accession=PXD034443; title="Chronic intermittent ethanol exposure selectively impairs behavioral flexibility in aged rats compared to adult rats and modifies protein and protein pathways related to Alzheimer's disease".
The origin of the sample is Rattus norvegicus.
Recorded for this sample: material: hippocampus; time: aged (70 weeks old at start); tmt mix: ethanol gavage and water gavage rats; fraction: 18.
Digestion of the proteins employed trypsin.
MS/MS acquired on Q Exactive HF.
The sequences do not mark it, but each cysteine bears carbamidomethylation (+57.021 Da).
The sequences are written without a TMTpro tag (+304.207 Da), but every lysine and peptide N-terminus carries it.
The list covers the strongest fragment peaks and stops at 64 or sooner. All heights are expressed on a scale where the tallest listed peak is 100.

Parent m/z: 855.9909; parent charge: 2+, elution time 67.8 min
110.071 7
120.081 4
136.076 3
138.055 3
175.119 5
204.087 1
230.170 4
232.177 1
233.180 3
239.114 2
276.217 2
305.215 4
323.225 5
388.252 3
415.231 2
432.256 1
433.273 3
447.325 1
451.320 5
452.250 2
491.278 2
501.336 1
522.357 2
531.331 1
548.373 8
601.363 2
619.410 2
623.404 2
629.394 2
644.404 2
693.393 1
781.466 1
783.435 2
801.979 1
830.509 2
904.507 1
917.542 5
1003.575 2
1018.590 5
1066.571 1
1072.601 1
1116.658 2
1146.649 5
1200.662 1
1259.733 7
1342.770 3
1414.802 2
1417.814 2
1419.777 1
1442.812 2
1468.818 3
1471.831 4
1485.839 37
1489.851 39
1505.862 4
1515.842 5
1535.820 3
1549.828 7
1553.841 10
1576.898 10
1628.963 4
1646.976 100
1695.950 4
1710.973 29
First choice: M[Oxidation]LQTSSVLVSGLR
Estimated confidence: very likely, 90%
PTMs: oxidation on M1; Formula: C67[13C]7H132N18[15N]2O23S; Calculated mass: 1709.9670 Da; Mass error: +0.1 ppm; Bonds covered: 9 of 12; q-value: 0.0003; Taxon: Rattus norvegicus; Precursor neutral mass: 1709.967 Da
Peak identities: 175.12 is y1 | 432.26 is y4 | 531.33 is y5 | 644.40 is y6 | 830.51 is y8 | 917.54 is y9 | 1018.59 is y10 | 1146.65 is y11 | 1259.73 is y12 | 452.25 is b1 | 693.39 is b3 | 415.23 is y4-NH3 | 501.34 is b2-CH4SO | 629.39 is b3-CH4SO | 904.51 is b6-CH4SO | 1003.58 is b7-CH4SO | 1116.66 is b8-CH4SO | 1710.97 is parent | 305.22 is cleaved tag